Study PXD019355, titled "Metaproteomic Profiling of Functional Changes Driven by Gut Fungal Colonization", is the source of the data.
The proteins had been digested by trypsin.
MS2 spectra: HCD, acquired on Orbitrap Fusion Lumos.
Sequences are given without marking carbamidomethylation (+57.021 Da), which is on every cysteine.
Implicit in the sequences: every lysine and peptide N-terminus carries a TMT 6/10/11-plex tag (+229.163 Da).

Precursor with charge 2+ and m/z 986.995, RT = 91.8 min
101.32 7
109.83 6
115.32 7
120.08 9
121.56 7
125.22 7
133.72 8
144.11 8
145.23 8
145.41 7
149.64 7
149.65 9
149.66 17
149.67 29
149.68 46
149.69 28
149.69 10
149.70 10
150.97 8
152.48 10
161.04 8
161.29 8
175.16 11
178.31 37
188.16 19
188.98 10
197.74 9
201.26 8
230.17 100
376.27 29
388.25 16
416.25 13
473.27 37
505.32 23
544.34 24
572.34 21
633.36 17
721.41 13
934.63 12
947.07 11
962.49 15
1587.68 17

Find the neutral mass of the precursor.
1971.975 Da, obtained as 2 × (m/z − 1.00728).

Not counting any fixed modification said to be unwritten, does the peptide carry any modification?
No, there is none to report.

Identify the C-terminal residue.
K = lysine.

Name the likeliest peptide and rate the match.
WGVFNEYNNDEK
Probability correct: 99%

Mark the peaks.
ion	m/z
y1	376.27
y2	505.32
b1	416.25
b2	473.27
b3	572.34
b6	962.49
a1	388.25
a3	544.34
immonium F	120.08
tag ion	230.17

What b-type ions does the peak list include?
b1, b2, b3 and b6.